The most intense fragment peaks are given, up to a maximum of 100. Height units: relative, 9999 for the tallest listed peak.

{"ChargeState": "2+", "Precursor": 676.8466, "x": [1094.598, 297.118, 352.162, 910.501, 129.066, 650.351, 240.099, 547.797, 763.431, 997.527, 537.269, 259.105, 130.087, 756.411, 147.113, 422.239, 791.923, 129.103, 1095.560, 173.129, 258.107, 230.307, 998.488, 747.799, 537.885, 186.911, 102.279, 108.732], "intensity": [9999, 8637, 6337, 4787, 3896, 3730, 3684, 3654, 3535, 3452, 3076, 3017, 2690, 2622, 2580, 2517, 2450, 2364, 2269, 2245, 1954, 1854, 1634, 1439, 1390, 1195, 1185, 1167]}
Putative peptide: GSNPSFILDFQK [0.99]
PTMs: none | Theoretical neutral mass: 1351.6772 Da | Precursor error: +1.1 ppm | Matched intensity: 51% | Protein's organism: Bacillus subtilis | Order not fixed by the main ion series: G1-N3, F10-Q11
Ions assigned:
m/z 129.103: y1-H2O
m/z 130.087: y1-NH3
m/z 147.113: y1
m/z 259.105: b3
m/z 422.239: y3
m/z 537.269: y4
m/z 547.797: y9++
m/z 650.351: y5
m/z 763.431: y6
m/z 910.501: y7
m/z 997.527: y8
m/z 1094.598: y9

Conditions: The sample was sourced from Bacillus subtilis subsp. subtilis str. 168. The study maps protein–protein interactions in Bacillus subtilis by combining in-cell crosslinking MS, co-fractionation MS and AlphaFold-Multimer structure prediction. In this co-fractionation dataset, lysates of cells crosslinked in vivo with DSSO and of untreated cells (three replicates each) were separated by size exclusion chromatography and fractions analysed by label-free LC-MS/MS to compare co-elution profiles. Conditions of this sample: strain: 168. enzyme=trypsin. Note that the instrument was Q Exactive.